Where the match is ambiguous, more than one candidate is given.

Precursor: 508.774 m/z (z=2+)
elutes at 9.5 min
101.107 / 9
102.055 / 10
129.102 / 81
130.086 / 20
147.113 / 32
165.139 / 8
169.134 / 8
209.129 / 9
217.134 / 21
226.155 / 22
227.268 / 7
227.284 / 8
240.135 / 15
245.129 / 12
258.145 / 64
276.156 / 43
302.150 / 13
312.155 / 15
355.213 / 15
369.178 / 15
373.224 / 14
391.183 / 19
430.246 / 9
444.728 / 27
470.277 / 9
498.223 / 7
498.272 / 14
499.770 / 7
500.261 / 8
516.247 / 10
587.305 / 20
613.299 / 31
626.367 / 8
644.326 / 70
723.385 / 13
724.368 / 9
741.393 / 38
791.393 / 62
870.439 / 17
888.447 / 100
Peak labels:
y1 +K 147.113
y2 +E 276.156
y3 +D 391.183
y5 +PV 587.305
y6 +G 644.326
y7 +F 791.393
y8 +P 888.447
y8^2+ 444.728
b2 +KP 226.155
b3 +F 373.224
b4 +G 430.246
b6 +PV 626.367
b7 +D 741.393
b8 +E 870.439
y1-H2O 129.102
y1-NH3 130.086
y2-H2O 258.145
b2-NH3 209.129
b3-H2O 355.213
b7-H2O 723.385
b7-NH3 724.368
a1 101.107
precursor-H2O^2+ 499.770
precursor-NH3^2+ 500.261
PF-CO internal 217.134
PF internal 245.129
PFG internal 302.150
PVD internal 312.155
GPVD internal 369.178
PFGPV internal 498.272
PFGPVD internal 613.299
imm(E) 102.055
Peptide call: KPFGPVDEK, probability 99%
Share of listed intensity explained: 92%; Cleavages seen: 7 of 8; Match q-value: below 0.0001; Order taken from the database: P5-V6

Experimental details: The protein sample was treated with trypsin for digestion. Fragmentation = HCD.